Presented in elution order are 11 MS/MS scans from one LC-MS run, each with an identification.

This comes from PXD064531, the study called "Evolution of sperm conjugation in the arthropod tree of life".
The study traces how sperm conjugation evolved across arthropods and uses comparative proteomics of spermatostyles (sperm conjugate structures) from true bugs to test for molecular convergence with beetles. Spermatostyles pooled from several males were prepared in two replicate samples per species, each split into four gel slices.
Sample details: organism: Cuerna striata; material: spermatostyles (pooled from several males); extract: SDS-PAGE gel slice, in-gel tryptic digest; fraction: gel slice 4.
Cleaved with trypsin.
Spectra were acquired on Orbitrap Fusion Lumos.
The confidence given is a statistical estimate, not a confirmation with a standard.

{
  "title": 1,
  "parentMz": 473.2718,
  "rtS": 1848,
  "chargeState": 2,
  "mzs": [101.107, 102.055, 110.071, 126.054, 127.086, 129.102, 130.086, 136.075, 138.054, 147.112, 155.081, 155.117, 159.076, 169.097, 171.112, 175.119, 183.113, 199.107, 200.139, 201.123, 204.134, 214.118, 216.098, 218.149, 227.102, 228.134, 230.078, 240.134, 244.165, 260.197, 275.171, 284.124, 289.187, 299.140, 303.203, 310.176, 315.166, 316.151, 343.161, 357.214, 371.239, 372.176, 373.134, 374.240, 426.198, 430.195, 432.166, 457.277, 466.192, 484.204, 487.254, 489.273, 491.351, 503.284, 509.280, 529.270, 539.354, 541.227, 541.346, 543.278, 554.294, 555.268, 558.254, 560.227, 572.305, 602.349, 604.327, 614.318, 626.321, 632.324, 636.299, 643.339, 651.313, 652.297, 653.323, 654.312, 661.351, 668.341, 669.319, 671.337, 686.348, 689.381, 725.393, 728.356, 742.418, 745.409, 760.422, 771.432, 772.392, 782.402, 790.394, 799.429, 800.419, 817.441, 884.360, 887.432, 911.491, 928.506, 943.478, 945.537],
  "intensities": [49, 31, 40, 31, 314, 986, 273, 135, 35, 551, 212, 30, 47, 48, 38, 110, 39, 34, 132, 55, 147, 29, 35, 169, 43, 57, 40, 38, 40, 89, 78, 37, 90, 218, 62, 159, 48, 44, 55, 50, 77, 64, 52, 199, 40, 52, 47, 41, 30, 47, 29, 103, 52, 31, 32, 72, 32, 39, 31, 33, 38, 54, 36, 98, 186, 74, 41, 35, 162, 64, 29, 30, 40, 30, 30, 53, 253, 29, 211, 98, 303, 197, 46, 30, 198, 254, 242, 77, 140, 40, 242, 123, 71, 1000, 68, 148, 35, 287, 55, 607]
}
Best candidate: KGASLDNIK
Confidence in the match: 99%
Runners-up: none
Modified residues: none
Explained intensity: 52%
Cleavages seen: 8 of 8
Fragment annotation: 101.107 [a1]; 129.102 [y1-H2O]; 130.086 [y1-NH3]; 147.112 [y1]; 169.097 [b2-NH3]; 216.098 [int. GAS]; 240.134 [b3-NH3]; 260.197 [y2]; 316.151 [int. SLD]; 343.161 [int. LDN]; 357.214 [y3-NH3]; 374.240 [y3]; 430.195 [int. SLDN]; 457.277 [b5]; 489.273 [y4]; 554.294 [b6-H2O]; 572.305 [b6]; 602.349 [y5]; 668.341 [b7-H2O]; 669.319 [b7-NH3]; 686.348 [b7]; 689.381 [y6]; 742.418 [y7-H2O]; 760.422 [y7]; 771.432 [a8]; 782.402 [b8-NH3]; 799.429 [b8]; 800.419 [y8-NH3]; 817.441 [y8]; 945.537 [precursor]

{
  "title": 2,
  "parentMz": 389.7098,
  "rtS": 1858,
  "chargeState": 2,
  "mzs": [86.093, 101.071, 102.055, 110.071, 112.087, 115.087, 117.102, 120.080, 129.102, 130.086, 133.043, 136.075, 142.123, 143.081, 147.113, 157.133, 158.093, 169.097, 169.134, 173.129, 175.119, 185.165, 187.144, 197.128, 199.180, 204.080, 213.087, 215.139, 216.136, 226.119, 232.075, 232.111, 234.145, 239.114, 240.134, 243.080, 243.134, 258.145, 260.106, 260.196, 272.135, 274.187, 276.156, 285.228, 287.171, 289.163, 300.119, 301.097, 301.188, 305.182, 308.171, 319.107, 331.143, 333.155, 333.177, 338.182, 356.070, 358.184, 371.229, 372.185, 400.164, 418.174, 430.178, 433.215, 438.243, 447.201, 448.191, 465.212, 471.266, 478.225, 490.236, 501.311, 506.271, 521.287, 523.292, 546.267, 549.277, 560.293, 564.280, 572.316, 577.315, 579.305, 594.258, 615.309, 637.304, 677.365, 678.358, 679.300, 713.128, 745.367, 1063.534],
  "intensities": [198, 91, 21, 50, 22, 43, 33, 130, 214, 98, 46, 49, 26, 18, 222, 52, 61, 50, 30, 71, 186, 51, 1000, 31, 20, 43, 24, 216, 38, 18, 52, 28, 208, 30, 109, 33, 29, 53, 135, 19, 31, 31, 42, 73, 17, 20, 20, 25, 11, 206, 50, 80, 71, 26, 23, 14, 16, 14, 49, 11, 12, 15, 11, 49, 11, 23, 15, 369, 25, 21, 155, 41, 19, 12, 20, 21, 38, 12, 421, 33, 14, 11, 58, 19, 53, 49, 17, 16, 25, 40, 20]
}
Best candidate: TLVC(cam)ASK
Confidence in the match: 99%
Runners-up: none
Modified residues: carbamidomethylation on C4
Explained intensity: 57%
Cleavages seen: 6 of 6
Fragment annotation: 129.102 [y1-H2O]; 130.086 [y1-NH3]; 133.043 [imm(C(cam))]; 147.113 [y1]; 187.144 [a2]; 197.128 [b2-H2O]; 204.080 [int. C(cam)A-CO]; 215.139 [b2]; 216.136 [y2-H2O]; 232.075 [int. C(cam)A]; 232.111 [int. VC(cam)-CO]; 234.145 [y2]; 260.106 [int. VC(cam)]; 287.171 [y3-H2O]; 301.097 [int. C(cam)AS-H2O]; 305.182 [y3]; 319.107 [int. C(cam)AS]; 331.143 [int. VC(cam)A]; 418.174 [int. VC(cam)AS]; 447.201 [y4-H2O]; 465.212 [y4]; 546.267 [y5-H2O]; 564.280 [y5]; 677.365 [y6]

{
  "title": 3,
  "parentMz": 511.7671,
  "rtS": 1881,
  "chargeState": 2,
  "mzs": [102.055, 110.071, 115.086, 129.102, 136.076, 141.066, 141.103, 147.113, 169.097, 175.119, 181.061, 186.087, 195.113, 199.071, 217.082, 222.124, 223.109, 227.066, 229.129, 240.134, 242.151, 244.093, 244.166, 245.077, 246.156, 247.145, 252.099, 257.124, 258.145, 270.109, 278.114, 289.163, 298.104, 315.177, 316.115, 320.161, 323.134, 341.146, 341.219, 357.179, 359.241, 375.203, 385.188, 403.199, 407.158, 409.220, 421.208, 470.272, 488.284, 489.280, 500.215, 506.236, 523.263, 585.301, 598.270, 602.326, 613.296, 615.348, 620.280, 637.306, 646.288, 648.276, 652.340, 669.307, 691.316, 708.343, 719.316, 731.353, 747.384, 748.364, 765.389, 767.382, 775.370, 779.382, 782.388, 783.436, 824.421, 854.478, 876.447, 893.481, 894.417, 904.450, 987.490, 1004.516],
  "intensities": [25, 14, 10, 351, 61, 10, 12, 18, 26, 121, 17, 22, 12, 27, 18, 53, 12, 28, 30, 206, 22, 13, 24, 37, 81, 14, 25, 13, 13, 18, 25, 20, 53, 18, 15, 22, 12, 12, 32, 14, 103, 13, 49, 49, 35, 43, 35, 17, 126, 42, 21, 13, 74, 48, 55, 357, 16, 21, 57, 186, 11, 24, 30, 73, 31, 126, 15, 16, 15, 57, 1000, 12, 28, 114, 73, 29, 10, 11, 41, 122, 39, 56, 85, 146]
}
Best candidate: EKYNELAR
Confidence in the match: 99%
Runners-up: none
Modified residues: none
Explained intensity: 50%
Cleavages seen: 7 of 7
Fragment annotation: 102.055 [a1]; 136.076 [imm(Y)]; 175.119 [y1]; 229.129 [y2-NH3]; 240.134 [b2-H2O]; 244.093 [int. NE]; 246.156 [y2]; 258.145 [b2]; 278.114 [int. YN]; 357.179 [int. NEL]; 359.241 [y3]; 403.199 [b3-H2O]; 407.158 [int. YNE]; 421.208 [b3]; 470.272 [y4-H2O]; 488.284 [y4]; 585.301 [y5-NH3]; 602.326 [y5]; 646.288 [b5-H2O]; 747.384 [y6-H2O]; 748.364 [y6-NH3]; 765.389 [y6]; 893.481 [y7]
Apparently also in the isolation window: EDAANNYAR (2+, m/z 512.23): 245.077 [b2]; 316.115 [b3]; 409.220 [y3]; 523.263 [y4]; 637.306 [y5]; 708.343 [y6]; 779.382 [y7]

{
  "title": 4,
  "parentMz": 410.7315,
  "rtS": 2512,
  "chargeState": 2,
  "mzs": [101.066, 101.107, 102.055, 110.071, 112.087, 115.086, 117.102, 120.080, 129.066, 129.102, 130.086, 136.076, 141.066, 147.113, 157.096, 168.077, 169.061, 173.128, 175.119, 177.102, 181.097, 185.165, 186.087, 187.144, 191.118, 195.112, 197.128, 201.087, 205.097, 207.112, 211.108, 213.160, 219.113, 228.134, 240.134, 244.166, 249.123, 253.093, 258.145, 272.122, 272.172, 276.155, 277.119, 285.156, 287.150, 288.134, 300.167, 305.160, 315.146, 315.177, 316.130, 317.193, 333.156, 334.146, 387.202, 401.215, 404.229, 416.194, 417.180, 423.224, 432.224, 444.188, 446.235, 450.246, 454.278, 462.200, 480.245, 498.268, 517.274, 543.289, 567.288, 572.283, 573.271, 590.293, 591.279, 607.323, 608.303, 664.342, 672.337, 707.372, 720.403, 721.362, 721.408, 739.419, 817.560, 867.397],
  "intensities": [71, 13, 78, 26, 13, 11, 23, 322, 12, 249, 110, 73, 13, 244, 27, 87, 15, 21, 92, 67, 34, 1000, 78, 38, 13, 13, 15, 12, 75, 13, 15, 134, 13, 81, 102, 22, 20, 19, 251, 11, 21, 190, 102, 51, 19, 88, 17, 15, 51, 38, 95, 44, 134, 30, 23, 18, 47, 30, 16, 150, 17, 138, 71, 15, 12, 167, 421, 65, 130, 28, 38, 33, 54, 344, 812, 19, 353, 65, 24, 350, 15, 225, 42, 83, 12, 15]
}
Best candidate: LVQGFEK
Confidence in the match: 99%
Runners-up: none
Modified residues: none
Explained intensity: 70%
Cleavages seen: 6 of 6
Fragment annotation: 101.107 [imm(K)]; 102.055 [imm(E)]; 120.080 [imm(F)]; 129.102 [y1-H2O]; 130.086 [y1-NH3]; 147.113 [y1]; 177.102 [int. GF-CO]; 185.165 [a2]; 186.087 [int. QG]; 205.097 [int. GF]; 213.160 [b2]; 228.134 [int. VQ]; 249.123 [int. FE-CO]; 258.145 [y2-H2O]; 276.155 [y2]; 277.119 [int. FE]; 285.156 [int. VQG]; 333.156 [int. QGF]; 423.224 [y3]; 432.224 [int. VQGF]; 462.200 [int. QGFE]; 480.245 [y4]; 590.293 [y5-H2O]; 591.279 [y5-NH3]; 608.303 [y5]; 707.372 [y6]

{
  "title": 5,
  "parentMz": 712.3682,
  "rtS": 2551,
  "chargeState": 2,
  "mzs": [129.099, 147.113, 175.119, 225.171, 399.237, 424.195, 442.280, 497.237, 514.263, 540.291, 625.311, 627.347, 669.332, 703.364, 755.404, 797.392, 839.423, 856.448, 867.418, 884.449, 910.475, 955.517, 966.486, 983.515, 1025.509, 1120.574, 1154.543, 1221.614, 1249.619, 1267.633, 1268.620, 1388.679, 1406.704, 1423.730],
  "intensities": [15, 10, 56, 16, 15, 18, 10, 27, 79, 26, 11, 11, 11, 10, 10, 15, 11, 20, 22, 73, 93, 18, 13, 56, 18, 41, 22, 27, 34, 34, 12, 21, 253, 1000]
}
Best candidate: RLEDLQEVHER
Confidence in the match: 99%
Runners-up: none
Modified residues: none
Explained intensity: 82%
Cleavages seen: 10 of 10
Fragment annotation: 175.119 [y1]; 399.237 [b3]; 424.195 [y3-NH3]; 497.237 [b4-NH3]; 514.263 [b4]; 540.291 [y4]; 625.311 [b10²⁺]; 627.347 [b5]; 669.332 [y5]; 703.364 [precursor-H2O²⁺]; 755.404 [b6]; 797.392 [y6]; 856.448 [a7]; 867.418 [b7-NH3]; 884.449 [b7]; 910.475 [y7]; 955.517 [a8]; 966.486 [b8-NH3]; 983.515 [b8]; 1025.509 [y8]; 1120.574 [b9]; 1154.543 [y9]; 1249.619 [b10]; 1267.633 [y10]; 1423.730 [precursor]

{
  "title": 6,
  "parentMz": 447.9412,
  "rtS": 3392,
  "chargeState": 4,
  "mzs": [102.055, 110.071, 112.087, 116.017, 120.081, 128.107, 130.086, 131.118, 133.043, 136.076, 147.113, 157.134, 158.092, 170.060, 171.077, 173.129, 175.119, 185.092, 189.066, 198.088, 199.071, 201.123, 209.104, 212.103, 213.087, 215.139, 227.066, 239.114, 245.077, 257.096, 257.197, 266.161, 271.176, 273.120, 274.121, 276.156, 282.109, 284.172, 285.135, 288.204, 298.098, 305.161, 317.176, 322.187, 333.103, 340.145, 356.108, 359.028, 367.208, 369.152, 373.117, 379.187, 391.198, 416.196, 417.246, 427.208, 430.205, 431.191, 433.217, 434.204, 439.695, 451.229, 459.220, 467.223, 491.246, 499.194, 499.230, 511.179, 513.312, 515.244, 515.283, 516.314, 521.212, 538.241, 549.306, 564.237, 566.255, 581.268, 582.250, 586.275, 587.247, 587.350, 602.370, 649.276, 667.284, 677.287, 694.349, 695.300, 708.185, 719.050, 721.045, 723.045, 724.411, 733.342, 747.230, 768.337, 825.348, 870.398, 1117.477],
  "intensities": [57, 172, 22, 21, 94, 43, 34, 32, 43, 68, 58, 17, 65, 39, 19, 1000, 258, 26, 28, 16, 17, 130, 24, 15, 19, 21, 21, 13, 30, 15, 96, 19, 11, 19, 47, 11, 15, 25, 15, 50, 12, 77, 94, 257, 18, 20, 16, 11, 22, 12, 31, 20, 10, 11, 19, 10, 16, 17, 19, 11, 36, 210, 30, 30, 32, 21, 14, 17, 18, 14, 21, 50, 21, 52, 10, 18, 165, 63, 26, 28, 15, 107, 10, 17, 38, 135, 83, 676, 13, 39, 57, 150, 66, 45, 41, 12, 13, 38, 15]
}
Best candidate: IC(cam)PDC(cam)AMAHFAAC(cam)HK
Confidence in the match: 90%
Runners-up: none
Modified residues: carbamidomethylation on C2, carbamidomethylation on C5 and carbamidomethylation on C13
Explained intensity: 10%
Cleavages seen: 7 of 14
Fragment annotation: 110.071 [imm(H)]; 120.081 [imm(F)]; 130.086 [y1-NH3]; 133.043 [imm(C(cam))]; 147.113 [y1]; 266.161 [y2-H2O]; 274.121 [b2]; 284.172 [y2]; 515.244 [y4]; 586.275 [y5]; 733.342 [y6]; 870.398 [y7]
Apparently also in the isolation window: QSWDTHAVELR (3+, m/z 447.89): 175.119 [y1]; 288.204 [y2]; 417.246 [y3]; 516.314 [y4]; 587.350 [y5]; 724.411 [y6]

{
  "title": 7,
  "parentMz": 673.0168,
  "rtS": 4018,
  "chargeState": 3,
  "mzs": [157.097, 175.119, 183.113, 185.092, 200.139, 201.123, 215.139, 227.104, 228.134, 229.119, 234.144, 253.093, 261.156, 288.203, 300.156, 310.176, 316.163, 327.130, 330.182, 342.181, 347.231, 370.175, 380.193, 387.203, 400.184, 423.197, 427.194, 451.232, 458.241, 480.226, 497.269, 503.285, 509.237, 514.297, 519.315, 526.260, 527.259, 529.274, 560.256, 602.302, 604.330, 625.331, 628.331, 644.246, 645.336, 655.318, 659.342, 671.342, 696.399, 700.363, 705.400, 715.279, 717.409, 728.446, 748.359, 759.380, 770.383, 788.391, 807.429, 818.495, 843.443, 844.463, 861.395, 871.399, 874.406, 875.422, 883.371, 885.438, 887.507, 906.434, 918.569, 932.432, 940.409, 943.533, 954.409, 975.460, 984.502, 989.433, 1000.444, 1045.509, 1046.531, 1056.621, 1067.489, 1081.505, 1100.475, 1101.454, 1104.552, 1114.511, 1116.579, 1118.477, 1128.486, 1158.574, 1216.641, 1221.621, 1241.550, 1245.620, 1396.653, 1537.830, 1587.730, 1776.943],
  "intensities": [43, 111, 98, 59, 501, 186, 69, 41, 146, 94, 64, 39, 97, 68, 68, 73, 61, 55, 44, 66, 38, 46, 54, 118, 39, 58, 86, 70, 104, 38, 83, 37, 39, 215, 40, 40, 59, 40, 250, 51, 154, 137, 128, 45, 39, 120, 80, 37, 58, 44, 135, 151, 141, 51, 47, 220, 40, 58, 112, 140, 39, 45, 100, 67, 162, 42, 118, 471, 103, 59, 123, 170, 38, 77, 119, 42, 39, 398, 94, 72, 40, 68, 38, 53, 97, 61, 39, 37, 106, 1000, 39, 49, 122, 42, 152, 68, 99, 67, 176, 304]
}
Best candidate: NLDHPSELSSQLHEIAVK
Confidence in the match: 90%
Runners-up: none
Modified residues: none
Explained intensity: 14%
Cleavages seen: 5 of 17
Fragment annotation: 200.139 [a2]; 228.134 [b2]; 480.226 [b4]; 560.256 [b5-NH3]; 604.330 [y11-NH3²⁺]; 696.399 [y6]; 906.434 [b8]; 975.460 [b9-H2O]; 1537.830 [y14]; 1587.730 [b14]
Apparently also in the isolation window: NIEDDMNPELR (2+, m/z 673.31): 175.119 [y1]; 288.203 [y2]; 514.297 [y4]; 759.380 [y6]; 874.406 [y7]; 989.433 [y8]; 1118.477 [y9]

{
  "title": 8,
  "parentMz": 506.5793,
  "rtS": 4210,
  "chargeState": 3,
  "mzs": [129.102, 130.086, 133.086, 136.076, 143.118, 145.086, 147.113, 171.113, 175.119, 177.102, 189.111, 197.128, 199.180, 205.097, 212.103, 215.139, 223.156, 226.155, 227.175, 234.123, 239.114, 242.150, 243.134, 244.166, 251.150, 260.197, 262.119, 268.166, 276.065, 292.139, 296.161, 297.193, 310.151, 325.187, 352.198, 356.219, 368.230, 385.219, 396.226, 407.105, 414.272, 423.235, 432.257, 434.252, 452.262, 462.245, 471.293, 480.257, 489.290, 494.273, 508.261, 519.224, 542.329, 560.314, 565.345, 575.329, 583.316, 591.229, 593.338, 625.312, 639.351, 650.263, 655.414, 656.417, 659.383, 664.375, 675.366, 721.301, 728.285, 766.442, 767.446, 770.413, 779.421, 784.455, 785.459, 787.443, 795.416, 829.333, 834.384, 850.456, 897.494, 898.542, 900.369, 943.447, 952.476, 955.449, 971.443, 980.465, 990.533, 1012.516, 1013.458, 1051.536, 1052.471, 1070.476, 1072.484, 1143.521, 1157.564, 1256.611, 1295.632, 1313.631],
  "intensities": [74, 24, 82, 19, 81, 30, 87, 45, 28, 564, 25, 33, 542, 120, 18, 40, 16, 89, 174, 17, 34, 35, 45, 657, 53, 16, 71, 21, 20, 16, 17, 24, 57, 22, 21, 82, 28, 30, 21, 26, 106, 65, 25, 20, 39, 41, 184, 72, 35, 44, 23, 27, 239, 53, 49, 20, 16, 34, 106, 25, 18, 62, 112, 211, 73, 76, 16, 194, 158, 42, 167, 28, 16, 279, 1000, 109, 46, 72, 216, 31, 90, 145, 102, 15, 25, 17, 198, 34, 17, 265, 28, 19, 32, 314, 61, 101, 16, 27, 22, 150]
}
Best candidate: GFGIATHLAMC(cam)DPK
Confidence in the match: 99%
Runners-up: none
Modified residues: carbamidomethylation on C11
Explained intensity: 33%
Cleavages seen: 11 of 13
Fragment annotation: 129.102 [y1-H2O]; 130.086 [y1-NH3]; 147.113 [y1]; 177.102 [a2]; 205.097 [b2]; 226.155 [y2-H2O]; 234.123 [a3]; 242.150 [int. GIA]; 244.166 [y2]; 262.119 [b3]; 292.139 [int. ATH-H2O]; 310.151 [int. ATH]; 352.198 [int. THL]; 407.105 [int. MC(cam)D]; 423.235 [int. IATH]; 519.224 [y4]; 650.263 [y5]; 721.301 [y6]; 779.421 [b8-H2O]; 834.384 [y7]; 850.456 [b9-H2O]; 971.443 [y8]; 1072.484 [y9]; 1143.521 [y10]; 1256.611 [y11]; 1295.632 [y12-H2O]; 1313.631 [y12]

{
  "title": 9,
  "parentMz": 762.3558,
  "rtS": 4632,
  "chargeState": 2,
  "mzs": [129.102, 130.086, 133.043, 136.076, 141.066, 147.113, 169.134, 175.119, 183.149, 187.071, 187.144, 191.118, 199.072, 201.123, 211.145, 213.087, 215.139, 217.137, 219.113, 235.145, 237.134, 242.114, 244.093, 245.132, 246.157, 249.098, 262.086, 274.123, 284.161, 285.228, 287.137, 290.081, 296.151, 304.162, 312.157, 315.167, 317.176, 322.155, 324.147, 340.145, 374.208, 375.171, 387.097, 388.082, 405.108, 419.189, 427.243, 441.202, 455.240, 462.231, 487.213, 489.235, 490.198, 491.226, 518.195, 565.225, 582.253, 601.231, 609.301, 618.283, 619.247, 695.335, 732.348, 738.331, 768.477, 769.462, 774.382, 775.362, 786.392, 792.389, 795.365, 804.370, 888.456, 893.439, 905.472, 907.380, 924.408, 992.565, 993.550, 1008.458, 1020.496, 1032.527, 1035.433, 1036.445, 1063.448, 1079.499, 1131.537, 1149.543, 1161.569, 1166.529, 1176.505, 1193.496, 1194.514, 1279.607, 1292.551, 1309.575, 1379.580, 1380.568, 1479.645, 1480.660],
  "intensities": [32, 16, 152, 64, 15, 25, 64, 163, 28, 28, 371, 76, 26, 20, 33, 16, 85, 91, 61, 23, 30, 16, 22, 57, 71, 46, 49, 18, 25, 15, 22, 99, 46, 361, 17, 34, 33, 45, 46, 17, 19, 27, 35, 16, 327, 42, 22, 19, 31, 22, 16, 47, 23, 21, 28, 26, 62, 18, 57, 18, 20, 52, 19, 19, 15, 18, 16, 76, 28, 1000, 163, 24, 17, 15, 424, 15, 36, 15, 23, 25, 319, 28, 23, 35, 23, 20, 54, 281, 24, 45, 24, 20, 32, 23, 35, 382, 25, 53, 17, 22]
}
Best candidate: TLC(cam)EDLPLYDER
Confidence in the match: 99%
Runners-up: none
Modified residues: carbamidomethylation on C3
Explained intensity: 69%
Cleavages seen: 10 of 11
Fragment annotation: 133.043 [imm(C(cam))]; 136.076 [imm(Y)]; 175.119 [y1]; 183.149 [int. LP-CO]; 187.144 [a2]; 211.145 [int. LP]; 215.139 [b2]; 262.086 [int. C(cam)E-CO]; 274.123 [int. LC(cam)]; 287.137 [y2-NH3]; 290.081 [int. C(cam)E]; 304.162 [y2]; 374.208 [int. PLY]; 375.171 [b3]; 387.097 [int. C(cam)ED-H2O]; 405.108 [int. C(cam)ED]; 419.189 [y3]; 489.235 [int. PLYD]; 518.195 [int. LC(cam)ED]; 565.225 [y4-NH3]; 582.253 [y4]; 601.231 [b5-H2O]; 695.335 [y5]; 774.382 [y6-H2O]; 775.362 [y6-NH3]; 792.389 [y6]; 905.472 [y7]; 1020.496 [y8]; 1131.537 [y9-H2O]; 1149.543 [y9]; 1292.551 [y10-NH3]; 1309.575 [y10]

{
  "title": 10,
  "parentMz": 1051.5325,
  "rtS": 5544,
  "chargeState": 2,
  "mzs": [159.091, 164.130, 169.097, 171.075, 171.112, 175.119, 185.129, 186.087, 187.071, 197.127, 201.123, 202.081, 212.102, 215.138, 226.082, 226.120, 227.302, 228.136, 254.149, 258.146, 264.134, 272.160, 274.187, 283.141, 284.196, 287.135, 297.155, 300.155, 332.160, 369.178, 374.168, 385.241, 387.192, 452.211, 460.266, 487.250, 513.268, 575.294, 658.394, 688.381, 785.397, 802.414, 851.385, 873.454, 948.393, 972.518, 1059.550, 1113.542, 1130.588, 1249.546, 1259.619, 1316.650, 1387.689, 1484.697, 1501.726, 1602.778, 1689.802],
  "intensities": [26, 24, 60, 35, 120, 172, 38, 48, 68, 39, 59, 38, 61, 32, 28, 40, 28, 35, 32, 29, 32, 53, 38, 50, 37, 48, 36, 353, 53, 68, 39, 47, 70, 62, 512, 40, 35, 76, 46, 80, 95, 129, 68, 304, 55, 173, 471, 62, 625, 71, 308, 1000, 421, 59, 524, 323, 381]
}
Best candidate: IGELSTNAGEASVANLDWVR
Confidence in the match: 99%
Runners-up: none
Modified residues: none
Explained intensity: 84%
Cleavages seen: 18 of 19
Fragment annotation: 159.091 [imm(W)]; 171.112 [b2]; 175.119 [y1]; 186.087 [int. NA]; 187.071 [int. GE]; 201.123 [int. LS]; 272.160 [a3]; 274.187 [y2]; 287.135 [int. TNA]; 300.155 [b3]; 374.168 [int. STNA]; 460.266 [y3]; 575.294 [y4]; 688.381 [y5]; 785.397 [y6-NH3]; 802.414 [y6]; 873.454 [y7]; 972.518 [y8]; 1059.550 [y9]; 1113.542 [y10-NH3]; 1130.588 [y10]; 1259.619 [y11]; 1316.650 [y12]; 1387.689 [y13]; 1484.697 [y14-NH3]; 1501.726 [y14]; 1602.778 [y15]; 1689.802 [y16]

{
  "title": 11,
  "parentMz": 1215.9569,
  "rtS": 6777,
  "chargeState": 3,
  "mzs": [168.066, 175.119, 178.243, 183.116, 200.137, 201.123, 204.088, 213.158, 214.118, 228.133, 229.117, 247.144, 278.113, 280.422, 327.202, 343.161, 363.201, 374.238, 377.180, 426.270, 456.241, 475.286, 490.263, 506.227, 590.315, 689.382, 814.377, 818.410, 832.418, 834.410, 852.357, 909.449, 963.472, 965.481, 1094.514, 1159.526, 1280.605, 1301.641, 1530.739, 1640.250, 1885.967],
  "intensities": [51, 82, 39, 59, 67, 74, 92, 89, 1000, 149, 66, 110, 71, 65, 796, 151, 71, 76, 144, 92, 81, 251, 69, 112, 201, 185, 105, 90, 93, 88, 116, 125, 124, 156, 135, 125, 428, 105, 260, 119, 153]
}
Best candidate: VNLVYGGIDIVFNNAGILQDHIWEFEVDTNLK
Confidence in the match: 90%
Runners-up: none
Modified residues: none
Explained intensity: 73%
Cleavages seen: 12 of 31
Fragment annotation: 200.137 [int. NL-CO]; 201.123 [int. ID-CO]; 213.158 [int. LV]; 214.118 [b2]; 228.133 [int. NL]; 229.117 [int. ID]; 247.144 [int. VF]; 278.113 [int. YGG]; 327.202 [b3]; 343.161 [int. GGID]; 374.238 [y3]; 377.180 [int. VYGG]; 426.270 [b4]; 475.286 [y4]; 490.263 [int. NLVY]; 590.315 [y5]; 689.382 [y6]; 814.377 [y13-H2O²⁺]; 818.410 [y7]; 965.481 [y8]; 1280.605 [y10]; 1301.641 [y22²⁺]; 1530.739 [y12]